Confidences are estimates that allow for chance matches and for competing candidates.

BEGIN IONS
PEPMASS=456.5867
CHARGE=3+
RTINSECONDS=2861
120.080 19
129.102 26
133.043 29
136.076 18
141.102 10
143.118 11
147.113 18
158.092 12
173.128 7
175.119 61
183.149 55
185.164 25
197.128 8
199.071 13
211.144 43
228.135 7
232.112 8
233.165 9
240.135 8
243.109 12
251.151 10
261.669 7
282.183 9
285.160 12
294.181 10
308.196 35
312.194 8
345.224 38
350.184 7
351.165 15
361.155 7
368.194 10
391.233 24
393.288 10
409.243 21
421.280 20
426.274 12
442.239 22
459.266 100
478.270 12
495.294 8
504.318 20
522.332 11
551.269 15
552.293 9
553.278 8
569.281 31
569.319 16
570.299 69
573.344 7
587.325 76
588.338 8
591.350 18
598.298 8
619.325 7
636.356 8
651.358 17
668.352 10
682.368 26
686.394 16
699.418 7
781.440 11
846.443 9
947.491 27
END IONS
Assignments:
133.043: imm C(cam)
158.092: y1-NH3
175.119: y1
183.149: a2
211.144: b2
228.135: internal-VQ
243.109: internal-QN
294.181: internal-PIT-H2O
308.196: b3
312.194: internal-PIT
345.224: y3
361.155: internal-TC(cam)V
393.288: a4
409.243: internal-PPIT
421.280: b4
442.239: y4-NH3
459.266: y4
504.318: b5-H2O
522.332: b5
570.299: y5-NH3
587.325: y5
619.325: y11-NH3++
686.394: y6
Leading candidate: IPPITC(cam)VQNGLR
Assignment confidence: probable
Lower-ranked matches: PIPITC(cam)VQNGLR - outside chance
Modified residues: carbamidomethylation on C6 | Chemical formula: C59H102N18O17S | Protein match: Collagen alpha-1(I) chain (COL1A1, P02452) | Position in protein: 35-46 | Organism: Homo sapiens

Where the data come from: Species of origin: Homo sapiens. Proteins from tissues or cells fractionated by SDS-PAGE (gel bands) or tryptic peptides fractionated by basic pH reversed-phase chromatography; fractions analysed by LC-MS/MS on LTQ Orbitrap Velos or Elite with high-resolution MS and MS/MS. Fragmentation by HCD.